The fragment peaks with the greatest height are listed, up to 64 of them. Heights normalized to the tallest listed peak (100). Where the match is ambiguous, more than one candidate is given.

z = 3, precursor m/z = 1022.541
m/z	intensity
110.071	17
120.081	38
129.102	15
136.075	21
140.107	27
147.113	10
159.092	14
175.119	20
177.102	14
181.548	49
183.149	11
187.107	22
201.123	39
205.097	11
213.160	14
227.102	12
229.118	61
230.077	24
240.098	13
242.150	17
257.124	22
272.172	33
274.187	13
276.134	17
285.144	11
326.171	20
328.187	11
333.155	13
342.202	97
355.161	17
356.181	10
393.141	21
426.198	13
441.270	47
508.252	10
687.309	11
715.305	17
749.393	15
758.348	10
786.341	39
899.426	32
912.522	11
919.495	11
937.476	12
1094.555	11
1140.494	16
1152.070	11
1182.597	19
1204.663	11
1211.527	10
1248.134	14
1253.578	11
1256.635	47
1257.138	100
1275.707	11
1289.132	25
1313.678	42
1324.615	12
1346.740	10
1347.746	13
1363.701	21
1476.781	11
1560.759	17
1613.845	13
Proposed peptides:
1) DILVLPLDLTDTGSHEAATK(+56.03)AVLQEFGR - 25%
Observed mass: 3064.601 Da
Assignments: 175.119: y(1), 508.252: y(4), 749.393: y(6), 919.495: y(8), 1204.663: y(10), 1275.707: y(11), 1346.740: y(12), 1256.635: y(23)(2+), 229.118: b(2), 342.202: b(3), 441.270: b(4), 1248.134: y(23)-NH3(2+), 201.123: a(2), 326.171: internal PLD, 110.071: Imm-H, 120.081: Imm-F, 1257.138: y(23)(2+) 13C, 1347.746: y(12) 13C

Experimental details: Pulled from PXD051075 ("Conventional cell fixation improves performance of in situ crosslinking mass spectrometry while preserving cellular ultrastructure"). Species in the dataset: Escherichia coli and Homo sapiens. The sample: strain: A549; material: cells; treatment: 4% formaldehyde fixation; dose: 1 mM labeling reagent; time: 30 min labeling; medium: Ham's F-12K with 10% FBS. The proteins underwent trypsin digestion. Run on Orbitrap Eclipse, fragmented with HCD.